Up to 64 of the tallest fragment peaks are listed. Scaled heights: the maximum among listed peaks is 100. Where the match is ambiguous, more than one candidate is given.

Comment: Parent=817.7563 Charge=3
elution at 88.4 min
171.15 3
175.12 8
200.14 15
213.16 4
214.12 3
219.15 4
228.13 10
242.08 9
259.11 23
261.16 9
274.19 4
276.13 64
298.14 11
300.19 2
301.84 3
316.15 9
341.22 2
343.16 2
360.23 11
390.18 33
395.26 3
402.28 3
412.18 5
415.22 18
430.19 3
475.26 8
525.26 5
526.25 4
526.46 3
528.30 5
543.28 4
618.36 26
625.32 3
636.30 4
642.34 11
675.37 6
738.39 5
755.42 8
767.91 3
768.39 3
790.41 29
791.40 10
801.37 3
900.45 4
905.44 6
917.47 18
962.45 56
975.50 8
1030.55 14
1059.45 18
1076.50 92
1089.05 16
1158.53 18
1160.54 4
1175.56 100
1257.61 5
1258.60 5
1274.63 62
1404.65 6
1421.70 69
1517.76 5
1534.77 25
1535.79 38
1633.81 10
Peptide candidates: {"FQNIDSLVLFVVNGDGDSEKVR": "99%"}
Elemental formula: C108H171N29O36
Theoretical neutral mass: 2450.2442 Da
Mass error: +1.2 ppm
Cleavages seen: 14 of 21
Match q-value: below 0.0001
Protein: PITH domain-containing protein (SMACR_05952, A0A8S8ZSY9)
Organism: Sordaria macrospora
Stretches of unproven order: F1-Q2, I4-V8, G16-D17, S18-E19
Assigned peaks: {"y1": 175.12, "int NI-CO": 200.14, "int LV": 213.16, "int VN": 214.12, "int NI": 228.13, "b2-NH3": 259.11, "int LF": 261.16, "y2": 274.19, "b2": 276.13, "int IDS-H2O": 298.14, "int SLV": 300.19, "int IDS": 316.15, "int VLF": 360.23, "b3": 390.18, "y3": 402.28, "int DSLV": 415.22, "int NIDS": 430.19, "y5": 618.36, "y14++": 767.91, "y7": 790.41, "b7-NH3": 801.37, "b8-NH3": 900.45, "y8": 905.44, "b8": 917.47, "y9": 962.45, "b9": 1030.55, "y10-NH3": 1059.45, "y10": 1076.50, "y11-NH3": 1158.53, "y11": 1175.56, "y12-NH3": 1257.61, "y12": 1274.63, "y13-NH3": 1404.65, "y13": 1421.70, "y14-NH3": 1517.76, "y14": 1534.77, "y14 isotope": 1535.79}

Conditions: The sample was sourced from Sordaria macrospora. Conditions of this sample: strain: R19027 (wild type); genotype: wild type; genome: PRJNA391581; material: mycelium; time: 7 days; medium: BMM liquid medium; method: trypsin digestion, pH 8. For digestion, trypsin was used.